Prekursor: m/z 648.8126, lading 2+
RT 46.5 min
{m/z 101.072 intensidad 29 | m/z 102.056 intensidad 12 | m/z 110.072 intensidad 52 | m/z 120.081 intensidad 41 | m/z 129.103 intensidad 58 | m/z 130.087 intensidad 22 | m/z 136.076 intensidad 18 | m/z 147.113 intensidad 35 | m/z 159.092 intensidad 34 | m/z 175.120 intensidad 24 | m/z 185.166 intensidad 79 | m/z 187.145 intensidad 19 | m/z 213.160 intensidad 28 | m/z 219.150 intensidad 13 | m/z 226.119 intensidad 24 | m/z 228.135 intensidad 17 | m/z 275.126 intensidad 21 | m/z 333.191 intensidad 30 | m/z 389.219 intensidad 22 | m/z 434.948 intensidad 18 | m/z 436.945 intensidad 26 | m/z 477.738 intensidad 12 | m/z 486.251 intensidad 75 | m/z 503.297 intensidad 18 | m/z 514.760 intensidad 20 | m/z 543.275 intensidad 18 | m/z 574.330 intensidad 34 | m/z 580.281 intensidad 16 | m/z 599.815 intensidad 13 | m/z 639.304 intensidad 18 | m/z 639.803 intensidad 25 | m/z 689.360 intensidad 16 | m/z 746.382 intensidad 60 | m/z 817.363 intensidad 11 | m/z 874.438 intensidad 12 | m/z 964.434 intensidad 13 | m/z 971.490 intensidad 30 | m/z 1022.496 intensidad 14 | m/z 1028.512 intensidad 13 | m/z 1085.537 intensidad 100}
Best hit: HHDNAELFWK
ID confidence: 0.99
Theoretical neutral mass: 1295.6047 Da; Precursor mass error: +4.6 ppm; Share of listed intensity explained: 34%; Cleavages seen: 5 of 9; Protein: Alanine--glyoxylate aminotransferase (NEMVEDRAFT_v1g112567, A7SBV0); Location: 290-299; Organism: Nematostella vectensis; Order not fixed by the main ion series: D3-L7
Marked peaks:
* 102.056 = imm E
* 110.072 = imm H
* 120.081 = imm F
* 129.103 = y1-H2O
* 130.087 = y1-NH3
* 147.113 = y1
* 159.092 = imm W
* 275.126 = b2
* 333.191 = y2
* 580.281 = y9²⁺
* 639.803 = p-H2O²⁺
* 817.363 = b7
* 964.434 = b8
* 1022.496 = y8

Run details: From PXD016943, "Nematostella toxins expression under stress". Taxon: Nematostella vectensis. enzyme=trypsin. How were the spectra acquired? On Q Exactive, using HCD.